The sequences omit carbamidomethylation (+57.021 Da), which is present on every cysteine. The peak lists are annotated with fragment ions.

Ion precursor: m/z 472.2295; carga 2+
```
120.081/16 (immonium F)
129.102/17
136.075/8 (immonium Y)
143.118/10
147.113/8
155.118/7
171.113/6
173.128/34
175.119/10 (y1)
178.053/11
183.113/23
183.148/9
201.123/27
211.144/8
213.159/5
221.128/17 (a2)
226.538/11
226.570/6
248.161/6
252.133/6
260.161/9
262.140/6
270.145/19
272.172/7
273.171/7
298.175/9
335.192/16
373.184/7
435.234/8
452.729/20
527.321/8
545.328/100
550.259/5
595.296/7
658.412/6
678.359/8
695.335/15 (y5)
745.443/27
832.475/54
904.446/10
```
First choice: TFEDYLR (0.25); alternatively TFEEYVR (0.10); alternatively anything else (0.65)
Neutral mass: 942.444 Da

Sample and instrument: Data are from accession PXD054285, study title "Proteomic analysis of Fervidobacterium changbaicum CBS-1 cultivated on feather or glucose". This sample is of Fervidobacterium changbaicum origin. Bead-beating protein extraction, short SDS-PAGE migration, single band excision, cysteine alkylation, trypsin digestion; Exploris 480 data-dependent acquisition, label-free spectral counting. Conditions of this sample: strain: CBS-1; genome: CP026721. Digestion was done with trypsin. Note that the instrument was Orbitrap Exploris 480.